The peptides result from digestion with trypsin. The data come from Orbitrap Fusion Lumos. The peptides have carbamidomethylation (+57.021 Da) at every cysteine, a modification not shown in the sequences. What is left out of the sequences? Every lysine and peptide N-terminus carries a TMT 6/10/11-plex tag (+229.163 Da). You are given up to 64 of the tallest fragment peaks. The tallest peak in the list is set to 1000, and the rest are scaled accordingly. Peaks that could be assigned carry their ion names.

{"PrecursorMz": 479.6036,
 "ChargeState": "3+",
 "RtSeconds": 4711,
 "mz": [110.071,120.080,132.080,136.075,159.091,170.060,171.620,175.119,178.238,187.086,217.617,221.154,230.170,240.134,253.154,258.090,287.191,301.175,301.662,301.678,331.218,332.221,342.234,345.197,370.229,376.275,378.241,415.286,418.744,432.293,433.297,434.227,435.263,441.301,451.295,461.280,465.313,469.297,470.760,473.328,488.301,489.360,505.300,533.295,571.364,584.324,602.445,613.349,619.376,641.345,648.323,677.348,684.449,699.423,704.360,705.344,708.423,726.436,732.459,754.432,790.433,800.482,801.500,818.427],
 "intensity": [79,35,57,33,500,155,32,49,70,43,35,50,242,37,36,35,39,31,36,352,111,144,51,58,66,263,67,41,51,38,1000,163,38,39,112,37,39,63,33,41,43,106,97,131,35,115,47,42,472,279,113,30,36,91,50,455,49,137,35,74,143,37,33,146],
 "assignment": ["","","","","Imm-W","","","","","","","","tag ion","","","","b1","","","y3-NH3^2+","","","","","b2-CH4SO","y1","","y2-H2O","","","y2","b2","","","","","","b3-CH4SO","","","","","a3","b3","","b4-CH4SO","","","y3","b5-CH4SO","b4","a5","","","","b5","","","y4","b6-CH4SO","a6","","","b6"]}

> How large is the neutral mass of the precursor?
The expression (m/z − 1.00728) × 3 evaluates to 1435.789 Da.

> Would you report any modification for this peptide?
Yes. Modification(s): oxidation on M2 and deamidation on N4.

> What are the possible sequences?
#1 GM[+15.9949]VN[+0.9840]GLWGK	0.99

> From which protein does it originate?
Globin A1 (GLNA1, M3WVZ4), residues 10 to 18.